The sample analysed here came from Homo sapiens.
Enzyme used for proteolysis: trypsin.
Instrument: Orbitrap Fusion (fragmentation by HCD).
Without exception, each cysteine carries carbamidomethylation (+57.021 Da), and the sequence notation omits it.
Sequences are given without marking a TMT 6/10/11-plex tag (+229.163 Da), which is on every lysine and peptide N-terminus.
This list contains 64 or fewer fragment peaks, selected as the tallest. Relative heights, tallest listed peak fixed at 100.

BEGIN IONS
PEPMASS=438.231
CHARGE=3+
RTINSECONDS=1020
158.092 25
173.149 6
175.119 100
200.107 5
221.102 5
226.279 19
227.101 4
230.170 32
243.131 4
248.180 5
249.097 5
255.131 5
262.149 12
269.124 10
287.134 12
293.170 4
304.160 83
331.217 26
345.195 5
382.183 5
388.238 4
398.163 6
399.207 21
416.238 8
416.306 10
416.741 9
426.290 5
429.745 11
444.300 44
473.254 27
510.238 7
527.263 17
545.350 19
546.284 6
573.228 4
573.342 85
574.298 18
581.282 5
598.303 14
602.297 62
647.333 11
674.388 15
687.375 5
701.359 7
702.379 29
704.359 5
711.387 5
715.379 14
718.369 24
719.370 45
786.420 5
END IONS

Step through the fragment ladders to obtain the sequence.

Precursor (3+) at m/z 438.231: neutral mass 1311.671 Da.

In the y series, reading runs from the C-terminus and begins at water plus a proton (19.018):
y1 175.119: +156.101 = R
y2 262.149: +87.030 = S
y3 399.207: +137.058 = H
y4 527.263: +128.056 = Q
y5 598.303: +71.040 = A
y6 711.387: +113.084 = L/I
MH+ exceeds the last y ion by 601.29, corresponding to residues left unassigned

For the b series, read from the N-terminus and start from a proton (1.007):
b1 345.195: +344.188 = D with the terminal +229.16
b2 416.238: +71.043 = A
b3 473.254: +57.016 = G
b4 602.297: +129.043 = E
b5 715.379: +113.082 = L/I
b6 786.420: +71.041 = A

The peptide that matches is DAGELAQHSR, with a calculated mass of 1311.673 Da. The steps do not tell L from I, so the letters chosen there are not shown by the ladders.

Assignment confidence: 0.99
Explained peaks:
mz,ion
158.092,y1-NH3
175.119,y1
200.107,y3(2+)
230.170,cleaved tag
255.131,y4-H2O(2+)
262.149,y2
345.195,b1
382.183,y3-NH3
388.238,a2
399.207,y3
416.238,b2
473.254,b3
510.238,y4-NH3
527.263,y4
574.298,a4
581.282,y5-NH3
598.303,y5
602.297,b4
711.387,y6
715.379,b5
786.420,b6